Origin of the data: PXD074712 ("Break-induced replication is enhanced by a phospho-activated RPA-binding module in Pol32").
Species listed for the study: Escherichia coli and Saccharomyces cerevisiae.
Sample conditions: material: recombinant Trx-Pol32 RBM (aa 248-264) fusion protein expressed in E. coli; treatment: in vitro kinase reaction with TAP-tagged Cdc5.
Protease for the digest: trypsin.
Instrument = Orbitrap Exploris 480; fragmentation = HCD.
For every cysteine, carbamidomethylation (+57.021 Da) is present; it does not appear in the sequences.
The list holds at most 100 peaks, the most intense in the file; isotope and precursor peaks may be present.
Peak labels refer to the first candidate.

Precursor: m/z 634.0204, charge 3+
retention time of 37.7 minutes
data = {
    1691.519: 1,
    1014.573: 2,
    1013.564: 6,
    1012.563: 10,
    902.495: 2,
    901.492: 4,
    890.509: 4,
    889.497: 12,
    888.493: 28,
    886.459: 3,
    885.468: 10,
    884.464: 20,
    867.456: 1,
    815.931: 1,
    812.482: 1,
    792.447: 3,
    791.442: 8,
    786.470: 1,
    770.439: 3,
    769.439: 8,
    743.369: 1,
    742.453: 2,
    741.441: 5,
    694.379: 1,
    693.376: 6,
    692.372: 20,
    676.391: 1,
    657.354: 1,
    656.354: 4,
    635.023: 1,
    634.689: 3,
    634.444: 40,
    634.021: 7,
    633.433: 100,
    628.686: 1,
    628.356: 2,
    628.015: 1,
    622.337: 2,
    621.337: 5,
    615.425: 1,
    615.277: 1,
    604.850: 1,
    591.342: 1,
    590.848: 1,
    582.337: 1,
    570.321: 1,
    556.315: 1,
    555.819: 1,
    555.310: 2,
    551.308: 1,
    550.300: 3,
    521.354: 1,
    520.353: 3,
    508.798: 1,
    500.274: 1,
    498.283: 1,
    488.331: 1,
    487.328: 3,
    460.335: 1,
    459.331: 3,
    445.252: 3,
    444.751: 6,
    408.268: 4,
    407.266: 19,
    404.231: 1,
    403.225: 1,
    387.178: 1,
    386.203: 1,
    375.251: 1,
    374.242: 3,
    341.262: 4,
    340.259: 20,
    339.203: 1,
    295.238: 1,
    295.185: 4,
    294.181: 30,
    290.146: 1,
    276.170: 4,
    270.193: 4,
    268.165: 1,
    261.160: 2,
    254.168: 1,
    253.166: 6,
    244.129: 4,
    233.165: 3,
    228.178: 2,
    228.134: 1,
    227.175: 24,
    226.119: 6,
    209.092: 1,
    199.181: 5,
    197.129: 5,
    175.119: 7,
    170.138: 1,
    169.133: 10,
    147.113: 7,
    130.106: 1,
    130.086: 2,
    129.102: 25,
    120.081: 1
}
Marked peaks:
175.119,y1 +R
290.146,y2 +D
403.225,y3 +L
550.300,y4 +F
621.337,y5 +A
692.372,y6 +A
791.442,y7 +V
888.493,y8 +P
444.751,y8++
508.798,y9++ +K
815.931,y15++
270.193,b2 +LR
498.283,b4 +PM
656.354,b6 +TG
769.439,b7 +L
884.464,b8 +D
1012.563,b9 +K
555.310,b10++ +P
604.850,b11++ +V
386.203,y3-NH3
253.166,b2-NH3
628.356,a6
741.441,a7
628.015,parent-H2O+++
634.021,parent+++
169.133,int(PV-CO)
197.129,int(PV)
233.165,int(FL-CO)
244.129,int(DK)
261.160,int(FL)
268.165,int(PVA)
339.203,int(PVAA)
615.277,int(PMTGLD)
120.081,imm F
170.138,int(PV-CO) M+1
254.168,b2-NH3 M+1
445.252,y8++ M+1
551.308,y4 M+1
622.337,y5 M+1
657.354,b6 M+1
693.376,y6 M+1
694.379,y6 M+2
770.439,b7 M+1
792.447,y7 M+1
885.468,b8 M+1
889.497,y8 M+1
1013.564,b9 M+1
1014.573,b9 M+2
Peptide call: LRPMTGLDKPVAAFLDR
Chance of being right: 0.99
Could also be: none
Molecular formula: C85H142N24O23S
Precursor mass error: -0.4 ppm
Bonds covered: 13 of 16
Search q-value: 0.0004